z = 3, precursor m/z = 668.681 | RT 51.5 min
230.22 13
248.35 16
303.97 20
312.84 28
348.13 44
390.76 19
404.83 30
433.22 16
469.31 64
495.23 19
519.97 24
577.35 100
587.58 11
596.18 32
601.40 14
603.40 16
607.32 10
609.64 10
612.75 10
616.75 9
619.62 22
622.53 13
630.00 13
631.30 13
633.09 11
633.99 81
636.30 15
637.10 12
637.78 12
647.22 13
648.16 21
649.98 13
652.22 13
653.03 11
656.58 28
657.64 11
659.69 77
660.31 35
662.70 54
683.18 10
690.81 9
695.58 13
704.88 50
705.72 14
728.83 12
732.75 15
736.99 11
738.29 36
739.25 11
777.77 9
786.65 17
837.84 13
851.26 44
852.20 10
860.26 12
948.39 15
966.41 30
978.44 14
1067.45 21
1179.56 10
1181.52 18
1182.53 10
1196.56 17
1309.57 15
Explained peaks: 433.22 y3 +EER, 596.18 y4 +Y, 738.29 y6 +AA, 966.41 y8 +DI, 1067.45 y9 +T, 1196.56 y10 +E, 1309.57 y11 +I, 690.81 y12^2 +A, 495.23 b2 +(tmt)-KH, 248.35 b2^2, 312.84 b3^2 +E, 348.13 b4^2 +A, 404.83 b5^2 +I, 469.31 b6^2 +E, 519.97 b7^2 +T, 577.35 b8^2 +D, 633.99 b9^2 +I, 704.88 b11^2 +AA, 786.65 b12^2 +Y, 948.39 y8-H2O, 607.32 b3-NH3, 660.31 b10-H2O^2, 851.26 y7 or b13^2, 662.70 p-H2O^3, 739.25 y6 13C
Matches:
1. (tmt)-KHEAIETDIAAYEER, 85%
2. K(tmt)HEAIETDIAAYEER, 10%
Mods: a TMT 6/10/11-plex tag on the N-terminus | Share of listed intensity explained: 58% | Protein match: Spectrin beta chain, non-erythrocytic 1 (SPTBN1, Q01082) | Position in protein: 463-477 | Organism: Homo sapiens | Neutral mass: 2003.021 Da | Residues whose order the peaks leave open: K1-H2, E13-R15

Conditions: Taxon: Homo sapiens. Brain capillaries lysed in DDM buffer, sonicated, reduced/alkylated, TCA-precipitated, LysC/trypsin digested, TMT 10-plex labelled, pooled, high-pH reversed-phase fractionated into 8 fractions; LC-MS2/MS3 on Orbitrap Fusion. Proteins were subjected to digestion with trypsin. The peptide ions were fragmented by CID; the mass spectrometer was Orbitrap Fusion. Expect fragment mass errors of up to 0.5 m/z.